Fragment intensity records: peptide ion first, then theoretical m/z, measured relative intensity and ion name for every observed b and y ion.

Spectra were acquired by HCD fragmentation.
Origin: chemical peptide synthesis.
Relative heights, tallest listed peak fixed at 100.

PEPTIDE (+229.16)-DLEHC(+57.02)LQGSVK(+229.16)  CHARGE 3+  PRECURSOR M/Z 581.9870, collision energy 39
1) Peak: 345.197, Intensity: 16 "b1"
2) Peak: 362.695, Intensity: 65 "b4++"
3) Peak: 376.276, Intensity: 49 "y1"
4) Peak: 442.710, Intensity: 49 "b5++"
5) Peak: 458.281, Intensity: 15 "b2"
6) Peak: 475.344, Intensity: 18 "y2"
7) Peak: 499.252, Intensity: 6 "b6++"
8) Peak: 562.376, Intensity: 19 "y3"
9) Peak: 563.282, Intensity: 5 "b7++"
10) Peak: 579.319, Intensity: 1 "y8++"
11) Peak: 587.324, Intensity: 100 "b3"
12) Peak: 591.792, Intensity: 1 "b8++"
13) Peak: 619.398, Intensity: 66 "y4"
14) Peak: 724.383, Intensity: 37 "b4"
15) Peak: 747.456, Intensity: 23 "y5"
16) Peak: 860.540, Intensity: 11 "y6"
17) Peak: 884.413, Intensity: 4 "b5"
18) Peak: 997.497, Intensity: 2 "b6"
19) Peak: 1020.571, Intensity: 2 "y7"

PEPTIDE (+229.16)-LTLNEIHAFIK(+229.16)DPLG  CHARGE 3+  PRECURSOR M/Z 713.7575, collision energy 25
1) Peak: 286.176, Intensity: 26 "y3"
2) Peak: 525.811, Intensity: 100 "b7++"
3) Peak: 561.329, Intensity: 88 "b8++"
4) Peak: 613.858, Intensity: 44 "y9++"
5) Peak: 634.864, Intensity: 42 "b9++"
6) Peak: 670.400, Intensity: 44 "y10++"
7) Peak: 671.429, Intensity: 12 "b4"
8) Peak: 691.406, Intensity: 26 "b10++"
9) Peak: 758.461, Intensity: 30 "y5"
10) Peak: 800.472, Intensity: 35 "b5"
11) Peak: 871.545, Intensity: 23 "y6"
12) Peak: 913.556, Intensity: 44 "b6"
13) Peak: 927.548, Intensity: 30 "b12++"
14) Peak: 1018.613, Intensity: 44 "y7"
15) Peak: 1089.651, Intensity: 33 "y8"

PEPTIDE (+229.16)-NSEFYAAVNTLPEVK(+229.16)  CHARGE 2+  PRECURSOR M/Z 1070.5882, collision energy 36
1) Peak: 344.213, Intensity: 16 "b1"
2) Peak: 376.276, Intensity: 42 "y1"
3) Peak: 431.245, Intensity: 11 "b2"
4) Peak: 475.344, Intensity: 29 "y2"
5) Peak: 560.288, Intensity: 35 "b3"
6) Peak: 604.387, Intensity: 3 "y3"
7) Peak: 701.440, Intensity: 100 "y4"
8) Peak: 707.356, Intensity: 32 "b4"
9) Peak: 814.524, Intensity: 11 "y5"
10) Peak: 870.419, Intensity: 27 "b5"
11) Peak: 915.571, Intensity: 6 "y6"
12) Peak: 941.457, Intensity: 29 "b6"
13) Peak: 1012.494, Intensity: 30 "b7"
14) Peak: 1029.614, Intensity: 9 "y7"
15) Peak: 1111.562, Intensity: 13 "b8"
16) Peak: 1128.683, Intensity: 4 "y8"
17) Peak: 1199.720, Intensity: 4 "y9"
18) Peak: 1225.605, Intensity: 7 "b9"
19) Peak: 1270.757, Intensity: 3 "y10"
20) Peak: 1326.653, Intensity: 5 "b10"
21) Peak: 1433.820, Intensity: 1 "y11"
22) Peak: 1439.737, Intensity: 2 "b11"

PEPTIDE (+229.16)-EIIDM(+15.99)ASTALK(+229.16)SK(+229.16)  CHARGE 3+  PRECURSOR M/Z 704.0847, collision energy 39
1) Peak: 359.213, Intensity: 100 "b1"
2) Peak: 376.276, Intensity: 38 "y1"
3) Peak: 410.786, Intensity: 14 "y3++"
4) Peak: 463.308, Intensity: 52 "y2"
5) Peak: 467.328, Intensity: 16 "y4++"
6) Peak: 472.297, Intensity: 59 "b2"
7) Peak: 502.847, Intensity: 33 "y5++"
8) Peak: 553.371, Intensity: 21 "y6++"
9) Peak: 585.381, Intensity: 26 "b3"
10) Peak: 596.887, Intensity: 16 "y7++"
11) Peak: 632.405, Intensity: 24 "y8++"
12) Peak: 700.408, Intensity: 53 "b4"
13) Peak: 705.923, Intensity: 5 "y9++"
14) Peak: 763.437, Intensity: 2 "y10++"
15) Peak: 819.979, Intensity: 3 "y11++"
16) Peak: 820.566, Intensity: 13 "y3"
17) Peak: 824.473, Intensity: 2 "b11++"
18) Peak: 847.443, Intensity: 2 "b5"
19) Peak: 867.989, Intensity: 2 "b12++"
20) Peak: 876.521, Intensity: 2 "y12++"
21) Peak: 918.480, Intensity: 1 "b6"
22) Peak: 933.650, Intensity: 8 "y4"
23) Peak: 1004.687, Intensity: 7 "y5"
24) Peak: 1105.734, Intensity: 4 "y6"
25) Peak: 1177.597, Intensity: 1 "b9"
26) Peak: 1192.767, Intensity: 6 "y7"
27) Peak: 1263.804, Intensity: 2 "y8"

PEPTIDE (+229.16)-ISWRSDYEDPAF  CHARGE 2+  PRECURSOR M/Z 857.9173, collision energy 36
1) Peak: 166.086, Intensity: 2 "y1"
2) Peak: 237.123, Intensity: 2 "y2"
3) Peak: 334.176, Intensity: 6 "y3"
4) Peak: 343.254, Intensity: 6 "b1"
5) Peak: 430.286, Intensity: 4 "b2"
6) Peak: 487.766, Intensity: 29 "b6++"
7) Peak: 569.298, Intensity: 2 "b7++"
8) Peak: 616.366, Intensity: 2 "b3"
9) Peak: 633.819, Intensity: 13 "b8++"
10) Peak: 691.333, Intensity: 100 "b9++"
11) Peak: 739.859, Intensity: 6 "b10++"
12) Peak: 775.378, Intensity: 3 "b11++"
13) Peak: 974.526, Intensity: 3 "b6"
14) Peak: 1266.632, Intensity: 2 "b8"
15) Peak: 1372.580, Intensity: 1 "y11"
16) Peak: 1381.659, Intensity: 6 "b9"

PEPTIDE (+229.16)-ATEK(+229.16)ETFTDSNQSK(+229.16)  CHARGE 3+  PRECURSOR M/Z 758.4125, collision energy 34
1) Peak: 301.207, Intensity: 11 "b1"
2) Peak: 376.276, Intensity: 14 "y1"
3) Peak: 402.255, Intensity: 3 "b2"
4) Peak: 444.781, Intensity: 6 "b4++"
5) Peak: 463.308, Intensity: 24 "y2"
6) Peak: 509.303, Intensity: 21 "b5++"
7) Peak: 531.298, Intensity: 10 "b3"
8) Peak: 559.827, Intensity: 19 "b6++"
9) Peak: 591.366, Intensity: 14 "y3"
10) Peak: 633.361, Intensity: 19 "b7++"
11) Peak: 683.885, Intensity: 15 "b8++"
12) Peak: 705.409, Intensity: 13 "y4"
13) Peak: 741.398, Intensity: 100 "b9++"
14) Peak: 784.914, Intensity: 15 "b10++"
15) Peak: 792.441, Intensity: 50 "y5"
16) Peak: 841.935, Intensity: 16 "b11++"
17) Peak: 871.970, Intensity: 12 "y11++"
18) Peak: 905.965, Intensity: 12 "b12++"
19) Peak: 907.468, Intensity: 17 "y6"
20) Peak: 949.481, Intensity: 7 "b13++"
21) Peak: 987.015, Intensity: 17 "y13++"
22) Peak: 1008.516, Intensity: 15 "y7"
23) Peak: 1155.584, Intensity: 8 "y8"
24) Peak: 1256.632, Intensity: 8 "y9"

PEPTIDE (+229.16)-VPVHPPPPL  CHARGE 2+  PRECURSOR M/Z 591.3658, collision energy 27
1) Peak: 229.155, Intensity: 3 "y2"
2) Peak: 326.207, Intensity: 24 "y3"
3) Peak: 329.239, Intensity: 14 "b1"
4) Peak: 331.713, Intensity: 14 "b4++"
5) Peak: 380.239, Intensity: 14 "b5++"
6) Peak: 423.260, Intensity: 24 "y4"
7) Peak: 428.766, Intensity: 5 "b6++"
8) Peak: 477.292, Intensity: 2 "b7++"
9) Peak: 520.313, Intensity: 98 "y5"
10) Peak: 525.360, Intensity: 6 "b3"
11) Peak: 525.819, Intensity: 3 "b8++"
12) Peak: 657.372, Intensity: 1 "y6"
13) Peak: 662.419, Intensity: 100 "b4"
14) Peak: 759.471, Intensity: 9 "b5"
15) Peak: 853.493, Intensity: 4 "y8"